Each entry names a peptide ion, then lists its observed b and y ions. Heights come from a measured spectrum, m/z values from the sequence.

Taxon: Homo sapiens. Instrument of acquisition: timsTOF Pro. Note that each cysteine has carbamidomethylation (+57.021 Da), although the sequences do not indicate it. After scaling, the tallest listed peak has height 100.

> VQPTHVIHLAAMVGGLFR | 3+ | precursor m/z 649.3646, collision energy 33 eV
{"mz": 228.1343, "i": 56.4} b2
{"mz": 322.1874, "i": 23.4} y2
{"mz": 425.7338, "i": 20.2} y8 2+
{"mz": 435.2714, "i": 46.0} y3
{"mz": 456.7561, "i": 70.9} b8 2+
{"mz": 461.2524, "i": 16.9} y9 2+
{"mz": 492.2929, "i": 31.4} y4
{"mz": 513.2982, "i": 41.9} b9 2+
{"mz": 548.8167, "i": 25.8} b10 2+
{"mz": 549.3143, "i": 64.5} y5
{"mz": 563.2936, "i": 19.4} b5
{"mz": 584.3353, "i": 53.2} b11 2+
{"mz": 586.3239, "i": 37.9} y11 2+
{"mz": 642.8659, "i": 9.7} y12 2+
{"mz": 648.3828, "i": 79.8} y6
{"mz": 649.8555, "i": 57.3} b12 2+
{"mz": 662.3621, "i": 25.0} b6
{"mz": 692.4001, "i": 17.7} y13 2+
{"mz": 699.3898, "i": 46.0} b13 2+
{"mz": 760.9296, "i": 34.7} y14 2+
{"mz": 775.4461, "i": 21.0} b7
{"mz": 779.4233, "i": 38.7} y7
{"mz": 811.4534, "i": 17.7} y15 2+
{"mz": 812.9532, "i": 22.6} b16 2+
{"mz": 850.4604, "i": 37.1} y8
{"mz": 859.9798, "i": 100.0} y16 2+
{"mz": 912.5050, "i": 31.4} b8
{"mz": 921.4975, "i": 58.9} y9
{"mz": 1034.5815, "i": 24.2} y10
{"mz": 1167.6633, "i": 17.7} b11
{"mz": 1171.6405, "i": 29.8} y11
{"mz": 1284.7245, "i": 8.1} y12
{"mz": 1383.7930, "i": 33.1} y13

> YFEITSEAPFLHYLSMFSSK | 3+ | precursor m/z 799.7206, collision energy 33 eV
{"mz": 311.1390, "i": 51.0} b2
{"mz": 321.1768, "i": 14.2} y3
{"mz": 440.1816, "i": 100.0} b3
{"mz": 468.2453, "i": 14.8} y4
{"mz": 553.2657, "i": 6.5} b4
{"mz": 654.3134, "i": 32.3} b5
{"mz": 680.3419, "i": 25.8} y11 2+
{"mz": 686.3178, "i": 16.8} y6
{"mz": 728.8683, "i": 60.6} y12 2+
{"mz": 741.3454, "i": 36.8} b6
{"mz": 764.3868, "i": 45.2} y13 2+
{"mz": 799.4019, "i": 18.1} y7
{"mz": 828.9081, "i": 20.6} y14 2+
{"mz": 872.4242, "i": 32.3} y15 2+
{"mz": 922.9480, "i": 57.4} y16 2+
{"mz": 941.4251, "i": 16.1} b8
{"mz": 962.4652, "i": 29.7} y8
{"mz": 979.4901, "i": 82.6} y17 2+
{"mz": 1044.0114, "i": 61.3} y18 2+
{"mz": 1099.5240, "i": 16.8} y9
{"mz": 1117.5455, "i": 7.1} y19 2+
{"mz": 1456.7294, "i": 14.8} y12

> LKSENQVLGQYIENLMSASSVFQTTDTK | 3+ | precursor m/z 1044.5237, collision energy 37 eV
{"mz": 242.1863, "i": 49.3} b2
{"mz": 248.1605, "i": 49.3} y2
{"mz": 363.1874, "i": 66.2} y3
{"mz": 458.2609, "i": 31.0} b4
{"mz": 565.2828, "i": 29.6} y5
{"mz": 592.7933, "i": 64.8} y11 2+
{"mz": 636.3093, "i": 32.4} y12 2+
{"mz": 687.3748, "i": 29.6} b12 2+
{"mz": 693.3414, "i": 100.0} y6
{"mz": 701.8296, "i": 60.5} y13 2+
{"mz": 751.8961, "i": 87.3} b13 2+
{"mz": 758.3716, "i": 15.5} y14 2+
{"mz": 799.4308, "i": 31.0} b7
{"mz": 808.9175, "i": 31.0} b14 2+
{"mz": 815.3931, "i": 94.4} y15 2+
{"mz": 840.4098, "i": 60.5} y7
{"mz": 865.4596, "i": 19.7} b15 2+
{"mz": 912.5149, "i": 36.6} b8
{"mz": 930.9799, "i": 53.5} b16 2+
{"mz": 939.4782, "i": 67.6} y8
{"mz": 974.4958, "i": 52.1} b17 2+
{"mz": 1010.0144, "i": 78.9} b18 2+
{"mz": 1026.5103, "i": 36.6} y9
{"mz": 1053.5304, "i": 56.3} b19 2+
{"mz": 1082.0173, "i": 28.2} y19 2+
{"mz": 1097.0464, "i": 15.5} b20 2+
{"mz": 1113.5422, "i": 63.4} y10
{"mz": 1146.5807, "i": 56.3} b21 2+
{"mz": 1184.5793, "i": 29.6} y11
{"mz": 1220.1149, "i": 53.5} b22 2+
{"mz": 1271.6113, "i": 14.1} y12
{"mz": 1284.1442, "i": 66.2} b23 2+
{"mz": 1334.6680, "i": 56.3} b24 2+
{"mz": 1373.7423, "i": 14.1} b12
{"mz": 1445.6924, "i": 43.7} y26 2+

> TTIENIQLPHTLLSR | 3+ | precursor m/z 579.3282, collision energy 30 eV
{"mz": 262.1510, "i": 8.6} y2
{"mz": 363.7165, "i": 57.1} y6 2+
{"mz": 375.2350, "i": 7.9} y3
{"mz": 412.2429, "i": 27.1} y7 2+
{"mz": 468.7849, "i": 32.2} y8 2+
{"mz": 488.3191, "i": 20.7} y4
{"mz": 532.8142, "i": 41.4} y9 2+
{"mz": 559.2722, "i": 17.1} b5
{"mz": 574.3090, "i": 55.7} b10 2+
{"mz": 589.3562, "i": 31.4} y10 2+
{"mz": 589.3668, "i": 37.9} y5
{"mz": 646.3777, "i": 70.7} y11 2+
{"mz": 710.8990, "i": 37.9} y12 2+
{"mz": 726.4257, "i": 47.1} y6
{"mz": 767.4410, "i": 15.7} y13 2+
{"mz": 823.4785, "i": 100.0} y7
{"mz": 936.5625, "i": 38.6} y8
{"mz": 1064.6211, "i": 56.4} y9

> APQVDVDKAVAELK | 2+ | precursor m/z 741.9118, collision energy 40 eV
{"mz": 260.1969, "i": 61.3} y2
{"mz": 297.1557, "i": 66.0} b3
{"mz": 389.2395, "i": 81.2} y3
{"mz": 396.2242, "i": 77.3} b4
{"mz": 460.2766, "i": 56.6} y4
{"mz": 511.2511, "i": 18.9} b5
{"mz": 559.3450, "i": 10.4} y5
{"mz": 610.3195, "i": 69.8} b6
{"mz": 630.3821, "i": 85.8} y6
{"mz": 725.3464, "i": 10.4} b7
{"mz": 758.4771, "i": 55.7} y7
{"mz": 853.4414, "i": 26.4} b8
{"mz": 873.5040, "i": 100.0} y8
{"mz": 972.5724, "i": 10.4} y9
{"mz": 1023.5469, "i": 18.9} b10
{"mz": 1087.5994, "i": 75.5} y10
{"mz": 1094.5841, "i": 9.4} b11
{"mz": 1186.6677, "i": 10.4} y11
{"mz": 1223.6266, "i": 31.1} b12
{"mz": 1314.7263, "i": 34.9} y12

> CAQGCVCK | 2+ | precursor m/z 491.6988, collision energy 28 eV
{"mz": 307.1435, "i": 33.3} y2
{"mz": 406.2119, "i": 25.0} y3
{"mz": 417.1551, "i": 85.7} b4
{"mz": 566.2425, "i": 11.9} y4
{"mz": 577.1857, "i": 100.0} b5
{"mz": 623.2640, "i": 86.9} y5
{"mz": 751.3226, "i": 91.7} y6
{"mz": 822.3597, "i": 48.8} y7
{"mz": 836.2848, "i": 41.7} b7

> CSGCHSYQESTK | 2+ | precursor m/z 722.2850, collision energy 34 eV
{"mz": 305.0914, "i": 34.3} b3
{"mz": 335.1925, "i": 31.4} y3
{"mz": 464.2351, "i": 48.6} y4
{"mz": 592.2937, "i": 52.9} y5
{"mz": 602.1810, "i": 14.3} b5
{"mz": 755.3570, "i": 55.7} y6
{"mz": 842.3890, "i": 98.6} y7
{"mz": 980.3349, "i": 100.0} b8

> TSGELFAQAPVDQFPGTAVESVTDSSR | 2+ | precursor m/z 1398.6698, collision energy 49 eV
{"mz": 349.1830, "i": 30.6} y3
{"mz": 565.2576, "i": 100.0} y5
{"mz": 635.3035, "i": 66.7} b6
{"mz": 751.3581, "i": 30.6} y7
{"mz": 880.4006, "i": 72.2} y8
{"mz": 905.4363, "i": 36.1} b9

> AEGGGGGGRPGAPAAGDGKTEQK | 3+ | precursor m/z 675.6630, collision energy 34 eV
{"mz": 258.1085, "i": 24.9} b3
{"mz": 403.2061, "i": 10.1} y7 2+
{"mz": 404.2140, "i": 15.2} y3
{"mz": 427.1992, "i": 23.0} b11 2+
{"mz": 431.7169, "i": 45.2} y8 2+
{"mz": 467.2354, "i": 18.4} y9 2+
{"mz": 505.2617, "i": 31.8} y4
{"mz": 511.2441, "i": 23.5} b13 2+
{"mz": 546.7627, "i": 20.3} b14 2+
{"mz": 551.2804, "i": 18.0} y11 2+
{"mz": 582.2812, "i": 21.2} b15 2+
{"mz": 586.7990, "i": 13.8} y12 2+
{"mz": 663.8361, "i": 26.3} y14 2+
{"mz": 690.3781, "i": 33.2} y6
{"mz": 699.3169, "i": 24.4} b9
{"mz": 770.3973, "i": 24.0} y16 2+
{"mz": 805.4050, "i": 9.7} y7
{"mz": 811.3875, "i": 6.0} b20 2+
{"mz": 827.4188, "i": 13.8} y18 2+
{"mz": 855.9295, "i": 13.4} y19 2+
{"mz": 862.4265, "i": 12.9} y8
{"mz": 875.9088, "i": 24.0} b21 2+
{"mz": 884.4402, "i": 53.5} y20 2+
{"mz": 912.9510, "i": 100.0} y21 2+
{"mz": 924.4282, "i": 18.0} b12
{"mz": 933.4636, "i": 25.3} y9
{"mz": 977.4723, "i": 10.6} y22 2+
{"mz": 1004.5007, "i": 4.6} y10
{"mz": 1021.4810, "i": 5.5} b13

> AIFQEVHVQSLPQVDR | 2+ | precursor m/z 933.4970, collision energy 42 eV
{"mz": 460.2554, "i": 100.0} b4
{"mz": 589.2980, "i": 56.1} b5
{"mz": 614.3256, "i": 76.8} y5
{"mz": 688.3665, "i": 32.9} b6
{"mz": 814.4418, "i": 63.4} y7
{"mz": 825.4254, "i": 12.2} b7
{"mz": 924.4938, "i": 84.1} b8
{"mz": 942.5003, "i": 31.7} y8
{"mz": 1041.5687, "i": 47.6} y9
{"mz": 1052.5524, "i": 74.4} b9
{"mz": 1178.6277, "i": 28.1} y10
{"mz": 1252.6685, "i": 31.7} b11
{"mz": 1277.6960, "i": 45.1} y11

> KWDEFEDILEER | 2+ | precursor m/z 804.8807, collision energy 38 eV
{"mz": 304.1616, "i": 31.9} y2
{"mz": 315.1815, "i": 11.7} b2
{"mz": 430.2085, "i": 55.3} b3
{"mz": 559.2511, "i": 27.7} b4
{"mz": 659.3723, "i": 12.8} y5
{"mz": 774.3992, "i": 100.0} y6
{"mz": 835.3621, "i": 58.5} b6
{"mz": 903.4418, "i": 11.7} y7
{"mz": 1050.5103, "i": 53.2} y8
{"mz": 1179.5529, "i": 66.0} y9
{"mz": 1480.6591, "i": 45.8} y11

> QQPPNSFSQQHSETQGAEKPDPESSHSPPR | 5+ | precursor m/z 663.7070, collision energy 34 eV
{"mz": 257.1244, "i": 39.5} b2
{"mz": 297.1613, "i": 6.8} y5 2+
{"mz": 340.6774, "i": 34.0} y6 2+
{"mz": 354.1772, "i": 30.6} b3
{"mz": 369.2245, "i": 42.2} y3
{"mz": 384.1934, "i": 46.3} y7 2+
{"mz": 448.7147, "i": 41.5} y8 2+
{"mz": 456.2565, "i": 31.3} y4
{"mz": 497.2411, "i": 80.3} y9 2+
{"mz": 554.7545, "i": 35.4} y10 2+
{"mz": 593.3154, "i": 100.0} y5
{"mz": 603.2809, "i": 50.3} y11 2+
{"mz": 652.3049, "i": 24.5} b6
{"mz": 667.3284, "i": 40.1} y12 2+
{"mz": 680.3475, "i": 14.3} y6
{"mz": 731.8497, "i": 18.4} y13 2+
{"mz": 748.3317, "i": 29.9} b13 2+
{"mz": 767.3682, "i": 13.6} y14 2+
{"mz": 767.3795, "i": 27.2} y7
{"mz": 795.8790, "i": 21.1} y15 2+
{"mz": 798.8555, "i": 42.8} b14 2+
{"mz": 799.3734, "i": 17.0} b7
{"mz": 886.4053, "i": 8.2} b8
{"mz": 896.4221, "i": 15.0} y8
{"mz": 910.4321, "i": 41.5} y17 2+
{"mz": 991.4354, "i": 13.6} b18 2+
{"mz": 993.4749, "i": 6.8} y9
{"mz": 1018.4694, "i": 37.4} y19 2+
{"mz": 1086.9989, "i": 17.0} y20 2+
{"mz": 1142.5225, "i": 25.2} b10
{"mz": 1205.5546, "i": 13.6} y11
{"mz": 1258.5735, "i": 24.5} y23 2+

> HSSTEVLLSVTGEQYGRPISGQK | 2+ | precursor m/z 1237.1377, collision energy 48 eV
{"mz": 629.3617, "i": 23.9} y6
{"mz": 641.2889, "i": 84.8} b6
{"mz": 785.4628, "i": 87.0} y7
{"mz": 867.4570, "i": 56.5} b8
{"mz": 954.4891, "i": 100.0} b9
{"mz": 1053.5575, "i": 21.7} b10
{"mz": 1133.6062, "i": 76.1} y10
{"mz": 1319.6703, "i": 65.2} y12

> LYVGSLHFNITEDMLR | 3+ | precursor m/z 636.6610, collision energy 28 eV
{"mz": 277.1547, "i": 100.0} b2
{"mz": 419.2435, "i": 33.3} y3
{"mz": 433.2445, "i": 6.5} b4
{"mz": 534.2704, "i": 6.5} y4
{"mz": 638.3112, "i": 47.7} y10 2+
{"mz": 663.3130, "i": 34.0} y5
{"mz": 687.8563, "i": 37.3} b12 2+
{"mz": 764.3607, "i": 32.7} y6
{"mz": 766.8799, "i": 64.1} y13 2+
{"mz": 770.4196, "i": 22.2} b7
{"mz": 816.4141, "i": 35.9} y14 2+
{"mz": 877.4448, "i": 15.7} y7
{"mz": 897.9458, "i": 37.3} y15 2+
{"mz": 991.4877, "i": 19.0} y8
{"mz": 1138.5562, "i": 6.5} y9
{"mz": 1275.6150, "i": 34.6} y10
{"mz": 1475.7311, "i": 28.1} y12